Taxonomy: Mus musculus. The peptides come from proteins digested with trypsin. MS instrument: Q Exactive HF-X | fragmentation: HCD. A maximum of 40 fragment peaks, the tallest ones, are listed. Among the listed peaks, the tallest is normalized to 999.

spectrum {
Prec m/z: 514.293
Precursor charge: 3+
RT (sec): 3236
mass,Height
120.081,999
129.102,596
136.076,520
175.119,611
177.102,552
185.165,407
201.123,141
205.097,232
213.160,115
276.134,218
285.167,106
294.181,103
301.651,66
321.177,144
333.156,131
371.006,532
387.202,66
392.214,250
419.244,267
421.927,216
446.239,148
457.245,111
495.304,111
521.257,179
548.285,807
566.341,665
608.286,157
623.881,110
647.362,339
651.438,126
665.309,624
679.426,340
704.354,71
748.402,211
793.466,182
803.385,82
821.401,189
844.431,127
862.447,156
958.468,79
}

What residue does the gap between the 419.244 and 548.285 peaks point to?
A difference of 129.041 is observed; it matches glutamate (E), residue mass 129.043.

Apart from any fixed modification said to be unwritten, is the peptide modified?
No, there is none to report.

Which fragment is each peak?
y1	175.12
b2	285.17
y3	419.24
b4	495.30
y4	548.29
b5	566.34
b6	679.43
y6	748.40
b7	793.47
y7-18	844.43
y7	862.45

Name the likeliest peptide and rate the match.
QRPLALNTVEMLR (confident, 99%)